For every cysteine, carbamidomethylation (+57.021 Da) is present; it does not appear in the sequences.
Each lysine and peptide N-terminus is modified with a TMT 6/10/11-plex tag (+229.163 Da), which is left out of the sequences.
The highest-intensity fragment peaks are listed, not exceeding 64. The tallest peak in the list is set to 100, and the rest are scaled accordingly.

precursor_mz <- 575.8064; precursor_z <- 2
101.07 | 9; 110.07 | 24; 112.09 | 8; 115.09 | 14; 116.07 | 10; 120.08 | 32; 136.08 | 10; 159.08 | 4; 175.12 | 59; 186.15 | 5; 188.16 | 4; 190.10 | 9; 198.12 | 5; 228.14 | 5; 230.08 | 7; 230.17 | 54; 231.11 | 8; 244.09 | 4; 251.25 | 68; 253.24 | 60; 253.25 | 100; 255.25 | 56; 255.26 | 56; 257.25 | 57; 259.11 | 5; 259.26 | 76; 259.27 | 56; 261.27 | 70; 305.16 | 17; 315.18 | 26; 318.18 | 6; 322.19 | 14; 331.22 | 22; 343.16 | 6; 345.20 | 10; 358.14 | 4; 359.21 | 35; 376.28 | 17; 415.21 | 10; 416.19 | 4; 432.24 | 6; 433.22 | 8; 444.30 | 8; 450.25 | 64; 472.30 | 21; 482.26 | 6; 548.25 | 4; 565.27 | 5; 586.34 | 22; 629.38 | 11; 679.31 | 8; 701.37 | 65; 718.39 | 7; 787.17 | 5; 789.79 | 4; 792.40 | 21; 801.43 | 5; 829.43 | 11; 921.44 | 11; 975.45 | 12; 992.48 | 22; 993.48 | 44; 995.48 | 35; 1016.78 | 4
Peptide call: ELNDQFR
Estimated probability: 99%
Modifications: only the fixed ones | Monoisotopic mass: 1149.5981 Da | Precursor error: +0.1 ppm | Share of listed intensity explained: 35% | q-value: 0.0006
Peak identities: imm. Q 101.07, imm. R-NH3 112.09, imm. F 120.08, y1 175.12, intact tag 230.17, y2-NH3 305.16, y2 322.19, a1 331.22, int. LND 343.16, int. NDQ 358.14, b1 359.21, y3-H2O 432.24, y3-NH3 433.22, a2 444.30, y3 450.25, b2 472.30, y4-NH3 548.25, y4 565.27, b3 586.34, y5 679.31, b4 701.37, y6 792.40, a5 801.43, b5 829.43

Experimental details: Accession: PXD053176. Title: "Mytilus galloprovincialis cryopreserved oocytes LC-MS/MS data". The analysed material came from Mytilus galloprovincialis. Recorded for this sample: material: oocytes; multiplexed conditions: seawater control, DMSO 1.5 M, ethylene glycol 1.5 M, each cryoprotectant with flash freezing or monitored slow freezing; fraction: 2. Protein cleavage by trypsin. Instrument: LTQ Orbitrap Elite.